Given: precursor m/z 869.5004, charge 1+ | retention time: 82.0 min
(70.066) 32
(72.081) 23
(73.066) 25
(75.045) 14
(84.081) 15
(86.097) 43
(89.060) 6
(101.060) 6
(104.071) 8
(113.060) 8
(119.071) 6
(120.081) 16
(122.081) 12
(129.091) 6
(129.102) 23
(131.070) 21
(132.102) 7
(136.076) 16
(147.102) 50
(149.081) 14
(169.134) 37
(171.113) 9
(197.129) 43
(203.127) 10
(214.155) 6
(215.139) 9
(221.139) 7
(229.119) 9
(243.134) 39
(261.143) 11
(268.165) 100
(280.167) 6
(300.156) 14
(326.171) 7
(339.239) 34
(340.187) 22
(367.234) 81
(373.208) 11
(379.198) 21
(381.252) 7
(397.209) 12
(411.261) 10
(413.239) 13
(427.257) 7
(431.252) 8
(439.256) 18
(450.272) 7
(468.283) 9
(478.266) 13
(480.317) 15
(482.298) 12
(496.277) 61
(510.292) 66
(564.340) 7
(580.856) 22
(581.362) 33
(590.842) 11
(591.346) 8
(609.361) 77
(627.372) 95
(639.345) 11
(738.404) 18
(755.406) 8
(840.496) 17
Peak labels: y1 +L 132.102, y2 +E 261.143, y4 +AV 431.252, y6 +PV 627.372, b2 +LE 243.134, b3 +P 340.187, b4 +V 439.256, b5 +A 510.292, b6 +V 609.361, b7 +E 738.404, y4-18 413.239, b6-18 591.346, a2 215.139, a4 411.261, a5 482.298, a6 581.362, int PVA 268.165, int AVE 300.156, int EPV 326.171, int PVAV 367.234, int EPVA 397.209, int PVAVE 496.277, imm(P) 70.066, imm(V) 72.081, imm(L/I) 86.097
Ranking:
  LEPVAVEL (98%)
Mods: none; Molecular formula: C40H68N8O13; Precursor error: +2.9 ppm; Intensity explained: 59%; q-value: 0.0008; Taxon: Homo sapiens; Neutral mass: 868.493 Da

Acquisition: Species: Homo sapiens. Sample conditions: strain: HMy2.C1R transfected with HLA-B*40:02; material: B lymphoblastoid cells; extract: HLA class I-bound peptides (W6/32 immunoaffinity, acid elution). Keep in mind that nobody digested this sample with a protease before measuring it. These are HCD spectra acquired on Q Exactive.